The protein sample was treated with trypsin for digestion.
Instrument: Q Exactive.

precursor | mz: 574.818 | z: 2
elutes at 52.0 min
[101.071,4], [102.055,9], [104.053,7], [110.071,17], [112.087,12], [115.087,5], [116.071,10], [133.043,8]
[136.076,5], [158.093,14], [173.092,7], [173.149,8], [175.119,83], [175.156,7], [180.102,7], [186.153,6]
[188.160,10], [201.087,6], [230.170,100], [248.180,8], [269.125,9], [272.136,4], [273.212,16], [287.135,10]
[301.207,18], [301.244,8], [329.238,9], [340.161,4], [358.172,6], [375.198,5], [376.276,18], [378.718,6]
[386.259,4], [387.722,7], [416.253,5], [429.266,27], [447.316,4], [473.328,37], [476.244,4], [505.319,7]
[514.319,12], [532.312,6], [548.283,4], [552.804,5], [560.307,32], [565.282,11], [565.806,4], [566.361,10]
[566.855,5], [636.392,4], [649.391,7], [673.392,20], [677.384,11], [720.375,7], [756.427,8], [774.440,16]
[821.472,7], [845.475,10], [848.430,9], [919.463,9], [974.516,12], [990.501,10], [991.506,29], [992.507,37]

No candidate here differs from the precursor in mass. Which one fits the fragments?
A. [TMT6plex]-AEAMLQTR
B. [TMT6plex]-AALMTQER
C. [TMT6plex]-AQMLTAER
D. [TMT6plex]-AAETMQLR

Which one? C, [TMT6plex]-AQMLTAER. b and y ions with a match: 4 for A, 5 for B, 12 for C and 4 for D.

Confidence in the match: 99%
Peak assignments:
y1 175.119
y3 375.198
y4 476.244
y6 720.375
y7 848.430
b1 301.207
b2 429.266
b3 560.307
b4 673.392
b5 774.440
b6 845.475
b7 974.516
y1-NH3 158.093
y2-NH3 287.135
y3-NH3 358.172
b5-H2O 756.427
a1 273.212
a3 532.312
immonium Q 101.071
immonium E 102.055
immonium M 104.053
immonium R-NH3 112.087
intact tag 230.170